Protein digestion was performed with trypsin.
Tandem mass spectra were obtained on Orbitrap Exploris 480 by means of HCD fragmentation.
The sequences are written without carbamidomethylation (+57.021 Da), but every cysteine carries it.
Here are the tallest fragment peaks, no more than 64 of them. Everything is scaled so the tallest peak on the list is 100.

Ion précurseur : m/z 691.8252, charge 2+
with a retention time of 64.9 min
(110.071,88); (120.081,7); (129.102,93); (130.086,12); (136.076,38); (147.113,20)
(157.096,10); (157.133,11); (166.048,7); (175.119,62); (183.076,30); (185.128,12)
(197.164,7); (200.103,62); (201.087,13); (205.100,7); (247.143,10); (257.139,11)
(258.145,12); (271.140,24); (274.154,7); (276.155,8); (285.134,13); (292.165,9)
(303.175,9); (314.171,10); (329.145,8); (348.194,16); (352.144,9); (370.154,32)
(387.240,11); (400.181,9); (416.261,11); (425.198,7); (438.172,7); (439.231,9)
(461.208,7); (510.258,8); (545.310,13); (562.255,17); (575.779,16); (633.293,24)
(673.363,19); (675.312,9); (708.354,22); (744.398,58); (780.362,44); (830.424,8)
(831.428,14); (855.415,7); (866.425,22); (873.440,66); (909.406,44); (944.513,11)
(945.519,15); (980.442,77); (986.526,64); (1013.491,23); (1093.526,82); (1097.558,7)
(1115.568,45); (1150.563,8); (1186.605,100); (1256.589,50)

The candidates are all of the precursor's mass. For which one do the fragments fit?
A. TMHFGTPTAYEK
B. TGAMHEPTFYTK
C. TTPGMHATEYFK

A; TMHFGTPTAYEK. Matched ions (b and y): 8 for A, 1 for B and 1 for C.

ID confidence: almost certain
Peak labels:
* 110.071 = imm. H
* 120.081 = imm. F
* 129.102 = y1-H2O
* 130.086 = y1-NH3
* 136.076 = imm. Y
* 147.113 = y1
* 205.100 = a2
* 258.145 = y2-H2O
* 276.155 = y2
* 329.145 = b6-H2O^2
* 352.144 = b3-H2O
* 370.154 = b3
* 510.258 = y4
* 575.779 = y10^2
* 708.354 = y6
* 866.425 = y8
* 1013.491 = y9